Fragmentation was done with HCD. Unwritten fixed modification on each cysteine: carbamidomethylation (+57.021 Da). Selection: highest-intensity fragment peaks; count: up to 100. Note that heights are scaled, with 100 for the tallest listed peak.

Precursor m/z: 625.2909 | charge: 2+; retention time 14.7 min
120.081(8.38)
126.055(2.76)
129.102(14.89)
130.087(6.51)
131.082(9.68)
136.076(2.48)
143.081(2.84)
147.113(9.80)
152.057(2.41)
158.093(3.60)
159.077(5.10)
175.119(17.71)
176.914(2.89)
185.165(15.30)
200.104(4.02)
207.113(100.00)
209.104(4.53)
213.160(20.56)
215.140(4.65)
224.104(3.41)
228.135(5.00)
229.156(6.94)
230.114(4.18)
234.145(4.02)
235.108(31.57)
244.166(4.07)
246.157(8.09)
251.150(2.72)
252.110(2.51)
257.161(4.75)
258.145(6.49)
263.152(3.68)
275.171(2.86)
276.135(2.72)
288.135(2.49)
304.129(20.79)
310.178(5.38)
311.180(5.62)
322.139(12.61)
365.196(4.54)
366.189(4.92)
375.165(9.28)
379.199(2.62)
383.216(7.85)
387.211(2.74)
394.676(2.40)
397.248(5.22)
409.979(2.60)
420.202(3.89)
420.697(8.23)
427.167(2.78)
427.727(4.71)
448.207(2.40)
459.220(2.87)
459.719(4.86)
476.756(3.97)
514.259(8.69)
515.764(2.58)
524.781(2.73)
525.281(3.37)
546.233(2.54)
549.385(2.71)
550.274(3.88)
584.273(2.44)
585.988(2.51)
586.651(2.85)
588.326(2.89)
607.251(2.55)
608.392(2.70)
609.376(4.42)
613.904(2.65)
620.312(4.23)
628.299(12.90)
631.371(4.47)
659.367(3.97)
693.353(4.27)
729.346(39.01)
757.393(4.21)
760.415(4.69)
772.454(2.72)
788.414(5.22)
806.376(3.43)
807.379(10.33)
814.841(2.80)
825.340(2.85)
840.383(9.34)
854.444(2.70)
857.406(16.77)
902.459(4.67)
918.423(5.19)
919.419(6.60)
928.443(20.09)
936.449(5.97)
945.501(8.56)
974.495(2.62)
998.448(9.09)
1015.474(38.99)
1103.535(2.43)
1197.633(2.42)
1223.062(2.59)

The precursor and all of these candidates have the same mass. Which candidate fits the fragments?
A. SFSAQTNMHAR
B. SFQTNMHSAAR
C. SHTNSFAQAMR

The answer is A. The counts of b and y ions that match are 11 for A, 4 for B and 1 for C.

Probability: 0.99
Assigned peaks: 120.08 -> Imm-F, 131.08 -> internal SA-CO, 158.09 -> y1-NH3, 159.08 -> internal SA, 175.12 -> y1, 200.10 -> internal AQ, 207.11 -> a2, 209.10 -> internal HA, 230.11 -> internal QT, 235.11 -> b2, 246.16 -> y2, 304.13 -> b3-H2O, 322.14 -> b3, 366.19 -> y3-NH3, 375.17 -> b4-H2O, 383.22 -> y3, 420.20 -> y7-H2O²⁺, 420.70 -> y7-NH3²⁺, 514.26 -> y4, 628.30 -> y5, 729.35 -> y6, 840.38 -> y7-NH3, 857.41 -> y7, 928.44 -> y8, 998.45 -> y9-NH3, 1015.47 -> y9